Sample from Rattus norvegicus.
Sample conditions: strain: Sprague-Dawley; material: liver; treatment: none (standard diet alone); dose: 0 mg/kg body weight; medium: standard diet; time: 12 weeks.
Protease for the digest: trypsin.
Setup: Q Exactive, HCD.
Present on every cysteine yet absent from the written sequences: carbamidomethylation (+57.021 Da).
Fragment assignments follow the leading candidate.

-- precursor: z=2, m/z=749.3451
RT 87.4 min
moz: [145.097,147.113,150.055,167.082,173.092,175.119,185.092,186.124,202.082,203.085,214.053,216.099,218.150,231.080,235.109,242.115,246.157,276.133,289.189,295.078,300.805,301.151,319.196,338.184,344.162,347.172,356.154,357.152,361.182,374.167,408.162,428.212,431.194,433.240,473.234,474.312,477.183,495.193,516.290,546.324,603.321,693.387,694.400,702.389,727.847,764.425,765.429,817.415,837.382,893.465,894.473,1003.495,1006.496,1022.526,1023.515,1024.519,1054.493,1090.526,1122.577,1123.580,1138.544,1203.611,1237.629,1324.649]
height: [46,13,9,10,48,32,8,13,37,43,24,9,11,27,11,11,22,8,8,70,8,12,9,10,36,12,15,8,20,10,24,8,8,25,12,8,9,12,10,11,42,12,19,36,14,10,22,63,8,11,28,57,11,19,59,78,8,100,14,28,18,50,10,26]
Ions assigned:
175.119  y1
246.157  y2
516.290  y5
603.321  y6
702.389  y7
817.415  y8
1003.495  y9
1090.526  y10
1203.611  y11
295.078  b2
408.162  b3
495.193  b4
231.080  b2-CH4SO
344.162  b3-CH4SO
431.194  b4-CH4SO
477.183  b4-H2O
301.151  int(VSN)
Candidate sequences:
1. M[Oxidation]M[Oxidation]LSWDVSNGVAR [confident, 99%]
Modifications: oxidation on M1 and oxidation on M2 | Elemental formula: C62H100N18O21S2 | Bonds covered: 9 of 12 | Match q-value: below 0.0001 | Source protein: Urocanate hydratase (Uroc1, D3ZIC2) | Location: 621-633 | Protein's organism: Rattus norvegicus | Observed mass: 1496.676 Da
Apparently also in the isolation window: TASNVEEAFINTAK (2+), giving y1 147.113, b2 173.092, y2 218.150, y3 319.196, b4 374.167, y4 433.240, b5 473.234, y5 546.324, y7 764.425